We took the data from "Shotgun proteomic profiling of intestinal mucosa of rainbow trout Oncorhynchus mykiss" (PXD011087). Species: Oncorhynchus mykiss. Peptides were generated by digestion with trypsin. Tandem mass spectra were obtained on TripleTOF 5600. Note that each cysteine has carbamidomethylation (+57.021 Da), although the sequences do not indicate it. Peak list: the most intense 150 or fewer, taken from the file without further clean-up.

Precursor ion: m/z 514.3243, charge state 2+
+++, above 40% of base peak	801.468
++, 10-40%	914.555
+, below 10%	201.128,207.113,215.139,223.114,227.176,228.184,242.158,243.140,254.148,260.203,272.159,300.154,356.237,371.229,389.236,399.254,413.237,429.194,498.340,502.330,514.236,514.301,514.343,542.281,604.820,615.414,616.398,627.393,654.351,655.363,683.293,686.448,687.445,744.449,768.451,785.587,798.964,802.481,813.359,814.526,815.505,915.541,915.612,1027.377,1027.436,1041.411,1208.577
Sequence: LLGEILELK
Chance of being right: 99%
Modifications: none
Formula: C48H86N10O14
Theoretical neutral mass: 1026.6325 Da
Share of listed intensity explained: 66%
Backbone bonds with an ion: 7 of 8
What each peak is: y7 = 801.468, y8 = 914.555, int. LGE = 300.154, y5 = 615.414, b2 = 227.176, b4 = 413.237, y4 = 502.330, y6 = 744.449, y3-H2O = 371.229, y3 = 389.236, b7 = 768.451